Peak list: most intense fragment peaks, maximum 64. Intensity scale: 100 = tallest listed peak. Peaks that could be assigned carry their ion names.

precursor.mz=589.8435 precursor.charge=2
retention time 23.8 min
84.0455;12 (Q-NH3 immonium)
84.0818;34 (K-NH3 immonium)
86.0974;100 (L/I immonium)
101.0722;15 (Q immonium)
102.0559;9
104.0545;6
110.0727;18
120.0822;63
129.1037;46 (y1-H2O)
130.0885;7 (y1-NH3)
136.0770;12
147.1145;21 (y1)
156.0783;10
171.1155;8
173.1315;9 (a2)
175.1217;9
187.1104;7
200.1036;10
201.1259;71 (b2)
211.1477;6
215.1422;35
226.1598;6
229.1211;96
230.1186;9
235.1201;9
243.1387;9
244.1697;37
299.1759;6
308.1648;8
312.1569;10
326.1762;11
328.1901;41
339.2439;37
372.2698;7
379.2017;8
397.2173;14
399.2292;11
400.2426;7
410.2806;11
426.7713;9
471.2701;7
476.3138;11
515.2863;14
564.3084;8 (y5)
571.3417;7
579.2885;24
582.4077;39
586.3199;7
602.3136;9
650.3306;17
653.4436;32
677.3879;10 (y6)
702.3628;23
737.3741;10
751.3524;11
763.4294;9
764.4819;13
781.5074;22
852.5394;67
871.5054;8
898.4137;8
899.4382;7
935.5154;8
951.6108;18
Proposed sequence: ISTSIITSTQK - unlikely, 35%; or anything else - likely, 65%

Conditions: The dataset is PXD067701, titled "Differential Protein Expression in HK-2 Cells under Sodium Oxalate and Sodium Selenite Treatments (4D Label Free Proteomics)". Sample: Homo sapiens. Conditions of this sample: strain: HK-2; material: cells; treatment: sodium oxalate. The enzyme used for digestion was trypsin. Mass spectrometer: Q Exactive. Fragmentation method: HCD.